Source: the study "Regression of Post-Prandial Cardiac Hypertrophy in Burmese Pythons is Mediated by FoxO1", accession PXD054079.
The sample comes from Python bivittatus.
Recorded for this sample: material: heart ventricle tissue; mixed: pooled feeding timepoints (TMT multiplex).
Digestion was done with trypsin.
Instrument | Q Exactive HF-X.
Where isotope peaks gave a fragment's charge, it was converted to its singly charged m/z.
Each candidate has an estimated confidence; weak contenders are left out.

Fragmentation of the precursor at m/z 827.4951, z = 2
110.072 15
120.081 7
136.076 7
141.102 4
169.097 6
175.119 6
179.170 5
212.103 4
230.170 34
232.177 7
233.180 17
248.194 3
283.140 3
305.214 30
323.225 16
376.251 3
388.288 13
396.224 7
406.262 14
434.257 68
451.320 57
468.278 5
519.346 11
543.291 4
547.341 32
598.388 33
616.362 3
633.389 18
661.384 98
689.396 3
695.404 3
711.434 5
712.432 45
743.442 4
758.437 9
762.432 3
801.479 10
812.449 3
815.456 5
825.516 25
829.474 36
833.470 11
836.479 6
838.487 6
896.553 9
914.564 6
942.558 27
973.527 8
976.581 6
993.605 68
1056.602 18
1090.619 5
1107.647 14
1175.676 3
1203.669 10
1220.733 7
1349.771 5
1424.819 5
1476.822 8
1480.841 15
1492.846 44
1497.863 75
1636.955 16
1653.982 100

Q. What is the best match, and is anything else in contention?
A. {"[+304.2071]-ELNPALNFK[+304.2071]": "99%"}

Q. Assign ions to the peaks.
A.
- 451.320: y1
- 598.388: y2
- 712.432: y3
- 825.516: y4
- 896.553: y5
- 993.605: y6
- 1107.647: y7
- 1220.733: y8
- 434.257: b1
- 547.341: b2
- 661.384: b3
- 758.437: b4
- 829.474: b5
- 942.558: b6
- 1056.602: b7
- 1203.669: b8
- 695.404: y3-17
- 976.581: y6-17
- 1090.619: y7-17
- 812.449: b5-17
- 406.262: a1
- 519.346: a2
- 633.389: a3
- 801.479: a5
- 914.564: a6
- 1175.676: a8
- 1653.982: parent
- 141.102: int PA-28
- 169.097: int PA
- 212.103: int NP
- 283.140: int NPA
- 396.224: int LNPA
- 543.291: int PALNF
- 120.081: imm. F
- 305.214: whole tag

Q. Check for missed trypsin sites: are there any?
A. None.

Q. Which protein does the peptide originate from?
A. CCR4-NOT transcription complex subunit 1 (LOC103067420, A0A9F2RAF7), residues 204 to 212.

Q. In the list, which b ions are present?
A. b1, b2, b3, b4, b5, b6, b7 and b8.

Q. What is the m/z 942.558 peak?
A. m/z 942.558 represents b6, namely the first 6 residues (ELNPAL), charge 1+.